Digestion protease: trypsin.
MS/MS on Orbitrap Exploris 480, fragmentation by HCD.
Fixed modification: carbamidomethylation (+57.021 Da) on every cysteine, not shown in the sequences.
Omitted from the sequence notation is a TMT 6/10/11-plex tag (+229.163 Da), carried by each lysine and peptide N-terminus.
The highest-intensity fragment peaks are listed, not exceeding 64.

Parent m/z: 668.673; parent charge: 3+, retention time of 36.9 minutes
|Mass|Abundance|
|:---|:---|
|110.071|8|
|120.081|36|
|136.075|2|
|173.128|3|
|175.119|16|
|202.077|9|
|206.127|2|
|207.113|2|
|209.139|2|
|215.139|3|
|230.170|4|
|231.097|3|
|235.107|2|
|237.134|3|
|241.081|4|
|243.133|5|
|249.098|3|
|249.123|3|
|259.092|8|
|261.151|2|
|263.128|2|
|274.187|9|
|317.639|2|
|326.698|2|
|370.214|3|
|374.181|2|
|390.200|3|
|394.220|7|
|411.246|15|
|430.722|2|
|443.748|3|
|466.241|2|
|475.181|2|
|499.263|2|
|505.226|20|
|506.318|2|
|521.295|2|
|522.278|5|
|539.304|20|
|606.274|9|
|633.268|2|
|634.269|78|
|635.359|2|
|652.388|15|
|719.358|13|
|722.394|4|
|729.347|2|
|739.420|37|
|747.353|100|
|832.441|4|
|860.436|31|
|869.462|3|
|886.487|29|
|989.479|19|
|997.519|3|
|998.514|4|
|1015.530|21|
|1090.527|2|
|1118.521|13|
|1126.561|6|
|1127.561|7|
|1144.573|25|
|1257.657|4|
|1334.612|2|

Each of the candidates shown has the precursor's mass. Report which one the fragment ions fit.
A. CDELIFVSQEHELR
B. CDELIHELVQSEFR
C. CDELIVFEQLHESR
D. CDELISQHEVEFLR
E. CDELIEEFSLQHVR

Candidate E, CDELIEEFSLQHVR.

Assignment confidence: 99%
Identified fragments:
b4+ 747.353
b3+ 634.269
y6+ 739.420
immonium F 120.081
b5+ 860.436
y7+ 886.487
y9+ 1144.573
y8+ 1015.530
y4+ 539.304
b2+ 505.226
b6+ 989.479
y1+ 175.119
y5+ 652.388
y3+ 411.246
b7+ 1118.521
a4+ 719.358
a3+ 606.274
y2+ 274.187
immonium H 110.071
int. EE 259.092
y3-NH3+ 394.220
y9-H2O+ 13C 1127.561
y9-H2O+ 1126.561
int. EL 243.133
y4-NH3+ 522.278
a5+ 832.441
int. EE-H2O 241.081
y10+ 1257.657
y8-H2O+ 13C 998.514
cleaved tag 230.170
y6-NH3+ 722.394
y6++ 370.214
b1+ 390.200
int. HV 237.134
y8-H2O+ 997.519
y7++ 443.748
int. EE-CO 231.097
y7-NH3+ 869.462
int. EL-CO 215.139
y5++ 326.698
a7+ 1090.527
int. FS-CO 207.113
int. FS 235.107
int. HV-CO 209.139
int. SLQH 466.241
y3++ 206.127
b9-H2O+ 1334.612
y8-H2O++ 499.263
y5-NH3+ 635.359
y4-H2O+ 521.295
b4-H2O+ 729.347